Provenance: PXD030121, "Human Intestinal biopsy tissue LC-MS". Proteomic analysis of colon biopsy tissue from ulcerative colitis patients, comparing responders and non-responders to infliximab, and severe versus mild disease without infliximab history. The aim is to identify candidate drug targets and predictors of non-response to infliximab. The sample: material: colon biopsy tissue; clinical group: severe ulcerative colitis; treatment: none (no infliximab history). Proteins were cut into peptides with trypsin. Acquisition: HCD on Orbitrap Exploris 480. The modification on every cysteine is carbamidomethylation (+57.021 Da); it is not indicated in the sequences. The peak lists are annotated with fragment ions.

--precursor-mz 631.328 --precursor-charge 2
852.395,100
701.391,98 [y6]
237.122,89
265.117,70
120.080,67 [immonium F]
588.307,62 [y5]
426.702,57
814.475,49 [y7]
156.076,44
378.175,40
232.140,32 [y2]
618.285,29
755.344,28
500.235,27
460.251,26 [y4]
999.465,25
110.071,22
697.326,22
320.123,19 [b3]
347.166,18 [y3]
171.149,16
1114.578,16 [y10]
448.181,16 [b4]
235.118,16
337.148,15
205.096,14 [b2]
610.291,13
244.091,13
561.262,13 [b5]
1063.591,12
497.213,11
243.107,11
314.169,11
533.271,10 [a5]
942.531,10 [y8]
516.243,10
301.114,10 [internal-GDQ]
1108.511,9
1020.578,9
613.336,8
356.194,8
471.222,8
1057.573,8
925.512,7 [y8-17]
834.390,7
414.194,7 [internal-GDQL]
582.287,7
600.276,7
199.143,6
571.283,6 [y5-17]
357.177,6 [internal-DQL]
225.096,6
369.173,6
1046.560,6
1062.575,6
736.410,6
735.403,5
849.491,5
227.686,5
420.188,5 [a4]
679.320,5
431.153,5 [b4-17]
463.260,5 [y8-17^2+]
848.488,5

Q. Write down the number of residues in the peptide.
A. Length: 11 residues.

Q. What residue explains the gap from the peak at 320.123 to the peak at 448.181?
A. gap=128.058; residue=glutamine (Q); residue mass=128.059

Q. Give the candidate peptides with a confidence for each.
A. FGDQLLQIDGR
How sure: secure

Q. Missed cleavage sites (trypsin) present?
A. None present.